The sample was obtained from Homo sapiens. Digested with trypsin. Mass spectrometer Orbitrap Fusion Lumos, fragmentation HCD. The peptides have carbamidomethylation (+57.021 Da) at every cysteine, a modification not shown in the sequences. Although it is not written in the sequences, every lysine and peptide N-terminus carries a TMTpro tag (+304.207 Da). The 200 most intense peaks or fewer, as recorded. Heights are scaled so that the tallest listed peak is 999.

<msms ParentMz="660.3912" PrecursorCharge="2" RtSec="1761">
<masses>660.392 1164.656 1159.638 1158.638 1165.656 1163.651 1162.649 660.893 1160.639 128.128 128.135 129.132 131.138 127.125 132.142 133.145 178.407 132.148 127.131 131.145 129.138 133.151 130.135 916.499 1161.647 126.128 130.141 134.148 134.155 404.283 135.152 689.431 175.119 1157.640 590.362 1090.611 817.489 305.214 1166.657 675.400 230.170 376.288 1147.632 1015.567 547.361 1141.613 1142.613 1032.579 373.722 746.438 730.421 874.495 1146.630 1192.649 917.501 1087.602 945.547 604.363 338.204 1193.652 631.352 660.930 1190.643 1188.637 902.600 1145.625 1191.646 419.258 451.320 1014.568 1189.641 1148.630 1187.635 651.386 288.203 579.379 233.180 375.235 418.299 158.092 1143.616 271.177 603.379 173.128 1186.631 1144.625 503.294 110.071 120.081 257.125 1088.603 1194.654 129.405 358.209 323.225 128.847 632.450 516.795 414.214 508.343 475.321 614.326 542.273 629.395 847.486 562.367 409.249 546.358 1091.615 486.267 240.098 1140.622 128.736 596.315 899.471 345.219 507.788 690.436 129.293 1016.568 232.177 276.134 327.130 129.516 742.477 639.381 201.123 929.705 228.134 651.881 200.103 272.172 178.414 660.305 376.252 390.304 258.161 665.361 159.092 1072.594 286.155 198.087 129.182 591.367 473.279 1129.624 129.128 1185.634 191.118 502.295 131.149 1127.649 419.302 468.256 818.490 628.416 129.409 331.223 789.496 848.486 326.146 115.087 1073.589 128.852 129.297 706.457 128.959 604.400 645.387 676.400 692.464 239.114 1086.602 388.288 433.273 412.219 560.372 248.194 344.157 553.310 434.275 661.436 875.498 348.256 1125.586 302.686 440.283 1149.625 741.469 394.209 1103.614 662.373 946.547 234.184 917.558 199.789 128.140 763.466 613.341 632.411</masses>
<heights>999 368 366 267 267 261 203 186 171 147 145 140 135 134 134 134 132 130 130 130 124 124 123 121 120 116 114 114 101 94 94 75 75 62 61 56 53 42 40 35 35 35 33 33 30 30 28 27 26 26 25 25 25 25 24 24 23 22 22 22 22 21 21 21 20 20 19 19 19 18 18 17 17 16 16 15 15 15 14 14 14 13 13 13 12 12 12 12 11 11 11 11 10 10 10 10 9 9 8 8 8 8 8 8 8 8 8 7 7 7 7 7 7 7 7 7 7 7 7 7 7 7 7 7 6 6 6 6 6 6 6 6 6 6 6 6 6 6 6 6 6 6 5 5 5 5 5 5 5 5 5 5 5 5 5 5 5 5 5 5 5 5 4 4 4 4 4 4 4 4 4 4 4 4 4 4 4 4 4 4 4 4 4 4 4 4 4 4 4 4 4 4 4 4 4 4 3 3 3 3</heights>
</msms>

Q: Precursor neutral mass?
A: Multiplying (m/z − 1.00728) by 2 gives a neutral mass of 1318.768 Da.

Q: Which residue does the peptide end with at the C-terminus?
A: R = arginine.

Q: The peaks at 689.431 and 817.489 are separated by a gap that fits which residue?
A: The step is 128.058; glutamine (Q) has residue mass 128.059 and matches it.

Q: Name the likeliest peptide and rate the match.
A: VWVQQSIR [99%]

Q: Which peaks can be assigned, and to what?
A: y1 = 175.12, y2 = 288.20, y3 = 375.24, y4 = 503.29, y5 = 631.35, y6 = 730.42, y7 = 916.50, b1 = 404.28, b2 = 590.36, b3 = 689.43, b4 = 817.49, b5 = 945.55, b6 = 1032.58, y1-NH3 = 158.09, y2-NH3 = 271.18, y3-NH3 = 358.21, y4-NH3 = 486.27, y5-H2O = 613.34, y5-NH3 = 614.33, y7-NH3 = 899.47, b6-H2O = 1014.57, b7-H2O = 1127.65, a1 = 376.29, a2 = 562.37, a4 = 789.50, a5 = 917.56, p-H2O²⁺ = 651.39, p²⁺ = 660.39, int(QQS-H2O) = 326.15, int(QQS) = 344.16, int(WVQ) = 414.21, int(WVQQ) = 542.27, imm W = 159.09, tag ion = 305.21, reporter = 126.13, reporter = 127.13, reporter = 127.13, reporter = 128.13, reporter = 128.14, reporter = 128.14, reporter = 129.13, reporter = 129.13, reporter = 129.14, reporter = 130.14, reporter = 130.14, reporter = 131.14, reporter = 131.15, reporter = 131.15, reporter = 132.14, reporter = 132.15, reporter = 133.15, reporter = 133.15, reporter = 134.15, reporter = 134.16, reporter = 135.15, b2 isotope = 591.37, p²⁺ isotope = 660.89, b3 isotope = 690.44, b4 isotope = 818.49, y7 isotope = 917.50, b5 isotope = 946.55
Likely interfering peptide: NPLIAGK [z=2] - y1 = 451.32, y2 = 508.34, y3 = 579.38, b3 = 629.40, y4 = 692.46, b4 = 742.48, y6 = 902.60